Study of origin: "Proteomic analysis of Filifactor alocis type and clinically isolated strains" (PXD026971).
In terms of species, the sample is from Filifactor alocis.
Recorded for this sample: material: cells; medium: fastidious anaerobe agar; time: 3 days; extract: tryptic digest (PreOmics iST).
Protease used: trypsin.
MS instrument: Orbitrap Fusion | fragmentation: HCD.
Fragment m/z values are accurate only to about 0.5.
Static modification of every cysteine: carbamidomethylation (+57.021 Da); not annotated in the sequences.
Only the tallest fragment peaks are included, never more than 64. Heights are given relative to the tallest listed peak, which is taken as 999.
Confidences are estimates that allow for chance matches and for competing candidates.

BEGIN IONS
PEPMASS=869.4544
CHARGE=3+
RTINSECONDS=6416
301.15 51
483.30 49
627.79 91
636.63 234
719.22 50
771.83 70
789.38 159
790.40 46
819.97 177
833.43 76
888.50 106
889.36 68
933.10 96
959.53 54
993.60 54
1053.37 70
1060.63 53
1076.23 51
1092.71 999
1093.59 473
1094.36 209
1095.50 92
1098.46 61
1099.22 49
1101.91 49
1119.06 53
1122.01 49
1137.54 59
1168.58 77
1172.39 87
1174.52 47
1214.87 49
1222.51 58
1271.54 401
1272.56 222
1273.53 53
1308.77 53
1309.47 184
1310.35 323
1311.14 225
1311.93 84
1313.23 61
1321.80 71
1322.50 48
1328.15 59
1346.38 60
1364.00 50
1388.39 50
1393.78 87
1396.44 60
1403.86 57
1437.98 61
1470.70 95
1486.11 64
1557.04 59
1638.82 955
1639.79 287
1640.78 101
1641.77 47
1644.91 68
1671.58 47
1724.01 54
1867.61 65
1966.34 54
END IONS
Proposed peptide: DGQIDAFFVTAGIPNTAVTELAVTR (prob. 0.90)
Modified residues: none
Chemical formula: C116H184N30O38
Calculated monoisotopic mass: 2605.3388 Da
Precursor error: +1.0 ppm
Explained intensity: 22%
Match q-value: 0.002
Source protein: TRAP transporter solute receptor, TAXI family (HMPREF0389_00704, D6GPT1)
Protein positions: 204-228
Order not shown by the fragments: D1-Q3, I4-V9, T10-G12, T19-R25
Annotated peaks: b_3 (301.15); y_12-NH3++ or y_12-H2O++ (627.79); y_12++ (636.63); a_7 (719.22); y_7 (789.38); y_7 iso1 (790.40); y_8 (888.50); y_8 iso1 (889.36); y_9 (959.53); b_9 (993.60); y_10 (1060.63); a_11 (1137.54); y_11 (1174.52); b_12 (1222.51); y_12 (1271.54); y_12 iso1 (1272.56)